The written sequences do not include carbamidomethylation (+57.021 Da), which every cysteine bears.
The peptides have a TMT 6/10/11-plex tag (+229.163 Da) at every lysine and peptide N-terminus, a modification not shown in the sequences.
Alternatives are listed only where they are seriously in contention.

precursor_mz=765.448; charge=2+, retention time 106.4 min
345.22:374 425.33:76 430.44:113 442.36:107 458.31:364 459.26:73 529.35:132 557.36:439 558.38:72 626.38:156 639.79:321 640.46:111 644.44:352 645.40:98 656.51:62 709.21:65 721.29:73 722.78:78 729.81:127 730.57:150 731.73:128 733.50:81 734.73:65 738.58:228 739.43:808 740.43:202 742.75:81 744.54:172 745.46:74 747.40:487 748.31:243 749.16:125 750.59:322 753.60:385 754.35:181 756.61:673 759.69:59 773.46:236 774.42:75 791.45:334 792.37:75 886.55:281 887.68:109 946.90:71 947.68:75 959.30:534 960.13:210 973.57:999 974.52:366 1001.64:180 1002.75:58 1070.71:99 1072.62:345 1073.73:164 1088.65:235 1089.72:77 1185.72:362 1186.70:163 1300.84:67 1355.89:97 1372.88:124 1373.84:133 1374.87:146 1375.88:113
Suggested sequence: DLVSFPLSPAVR, probability 99%
Formula: C68[13C]4H117N16[15N]O19 | Monoisotopic mass: 1528.8816 Da | Bond coverage: 8 of 11 | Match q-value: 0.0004 | Protein: DNA repair protein RAD51 homolog 3 (RAD51C, O43502) | Measured neutral mass: 1528.881 Da | Order not shown by the fragments: P6-L7, P9-V11
Assigned peaks: y3 or b1 = 345.22; y4-NH3 = 425.33; a2 = 430.44; y4 = 442.36; b2 = 458.31; b2 isotope = 459.26; y5 or a3 = 529.35; b3 = 557.36; b3 isotope = 558.38; b4-H2O = 626.38; b4 = 644.44; b4 isotope = 645.40; y7 = 739.43; y7 isotope = 740.43; parent-H2O++ = 756.61; b5-H2O = 773.46; b5 = 791.45; b5 isotope = 792.37; y8 = 886.55; y8 isotope = 887.68; y9 = 973.57; y9 isotope = 974.52; b7 = 1001.64; b7 isotope = 1002.75; b8-H2O = 1070.71; y10 = 1072.62; y10 isotope = 1073.73; b8 = 1088.65; b8 isotope = 1089.72; y11 = 1185.72; y11 isotope = 1186.70; b11 = 1355.89

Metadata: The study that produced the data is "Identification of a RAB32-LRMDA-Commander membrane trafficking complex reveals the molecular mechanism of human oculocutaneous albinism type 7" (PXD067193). The biological material was derived from Homo sapiens. Sample details: material: GFP-trap pulldown from cultured cells; treatment: GFP-trap pull-down; method: TMT 10plex, high-pH fractionated, SPS-MS3, Proteome Discoverer result file. Proteins were subjected to digestion with trypsin. The peptide ions were fragmented by CID. Expect fragment mass errors of up to 0.5 m/z.